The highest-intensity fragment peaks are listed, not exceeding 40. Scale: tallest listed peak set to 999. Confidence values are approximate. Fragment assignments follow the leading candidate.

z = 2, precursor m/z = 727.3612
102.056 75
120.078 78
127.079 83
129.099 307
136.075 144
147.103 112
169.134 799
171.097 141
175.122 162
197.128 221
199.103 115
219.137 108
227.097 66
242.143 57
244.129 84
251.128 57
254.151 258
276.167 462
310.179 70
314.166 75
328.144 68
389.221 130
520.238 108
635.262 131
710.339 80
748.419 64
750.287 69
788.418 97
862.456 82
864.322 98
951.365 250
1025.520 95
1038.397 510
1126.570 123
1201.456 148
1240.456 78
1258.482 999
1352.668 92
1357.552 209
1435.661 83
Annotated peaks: 748.419 [y7] | 862.456 [y8 +N] | 1025.520 [y9 +Y] | 1126.570 [y10 +T] | 1352.668 [y12 +PE] | 328.144 [b3 +TPE] | 102.056 [immonium E] | 136.075 [immonium Y]
Sequence: TPETYNSSVTNLK [fairly high, 90%]
Modified residues: none
Elemental formula: C62H100N16O24
Calculated monoisotopic mass: 1452.7096 Da
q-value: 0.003
Measured neutral mass: 1452.708 Da
Residues the ladder does not order: P2-E3, S7-K13

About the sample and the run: The digesting enzyme was trypsin.